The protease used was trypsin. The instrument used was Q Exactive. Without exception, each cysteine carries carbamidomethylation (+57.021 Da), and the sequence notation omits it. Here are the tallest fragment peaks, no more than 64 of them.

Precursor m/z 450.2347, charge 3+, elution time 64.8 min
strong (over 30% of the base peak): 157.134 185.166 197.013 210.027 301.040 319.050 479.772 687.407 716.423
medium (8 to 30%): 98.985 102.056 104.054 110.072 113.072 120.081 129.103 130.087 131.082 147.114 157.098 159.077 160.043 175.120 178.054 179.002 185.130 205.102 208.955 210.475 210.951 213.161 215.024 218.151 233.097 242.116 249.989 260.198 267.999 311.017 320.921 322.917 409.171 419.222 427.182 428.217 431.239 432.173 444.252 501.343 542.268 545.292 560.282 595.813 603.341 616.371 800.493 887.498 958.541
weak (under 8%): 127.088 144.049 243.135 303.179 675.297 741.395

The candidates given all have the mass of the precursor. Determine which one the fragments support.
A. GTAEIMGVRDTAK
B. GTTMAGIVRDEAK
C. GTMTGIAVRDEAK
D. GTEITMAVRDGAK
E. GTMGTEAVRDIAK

Choice B, GTTMAGIVRDEAK. b and y ions that find a matching peak: 4 for A, 9 for B, 6 for C, 4 for D and 4 for E.

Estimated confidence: near certain
Fragment matches:
  479.772 y(9)^2
  129.103 y(1)-H2O
  147.114 y(1)
  545.292 y(10)^2
  131.082 a(2)
  104.054 Imm-M
  218.151 y(2)
  958.541 y(9)
  159.077 b(2)
  444.252 y(8)^2
  102.056 Imm-E
  130.087 y(1)-NH3
  595.813 y(11)^2
  887.498 y(8)
  242.116 b(3)-H2O
Likely co-fragmented peptide: MYHVSGLEQQR (3+, m/z 449.89): y(1) 175.120, y(2) 303.179, y(3) 431.239, b(3) 432.173, y(4) 560.282, b(6) 675.297